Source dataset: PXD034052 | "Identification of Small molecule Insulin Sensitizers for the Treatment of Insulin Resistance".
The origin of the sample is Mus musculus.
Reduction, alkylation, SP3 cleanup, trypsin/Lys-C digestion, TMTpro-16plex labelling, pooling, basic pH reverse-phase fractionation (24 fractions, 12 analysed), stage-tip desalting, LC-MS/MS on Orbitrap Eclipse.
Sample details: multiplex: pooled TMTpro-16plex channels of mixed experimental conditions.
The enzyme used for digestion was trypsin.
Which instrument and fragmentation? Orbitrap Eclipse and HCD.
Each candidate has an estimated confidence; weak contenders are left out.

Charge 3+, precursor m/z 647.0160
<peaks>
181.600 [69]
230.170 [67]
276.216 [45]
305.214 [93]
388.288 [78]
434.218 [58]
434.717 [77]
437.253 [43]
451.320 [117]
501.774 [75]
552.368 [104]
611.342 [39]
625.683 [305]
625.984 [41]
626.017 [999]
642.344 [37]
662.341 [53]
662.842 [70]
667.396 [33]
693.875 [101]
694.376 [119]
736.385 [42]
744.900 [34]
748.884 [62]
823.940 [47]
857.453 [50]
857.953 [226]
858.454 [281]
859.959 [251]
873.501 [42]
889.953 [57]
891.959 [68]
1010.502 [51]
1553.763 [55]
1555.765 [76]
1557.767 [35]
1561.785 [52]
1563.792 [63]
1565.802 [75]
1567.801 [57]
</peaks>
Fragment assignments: nothing assigned
Peptide call: unidentified
Observed mass: 1938.026 Da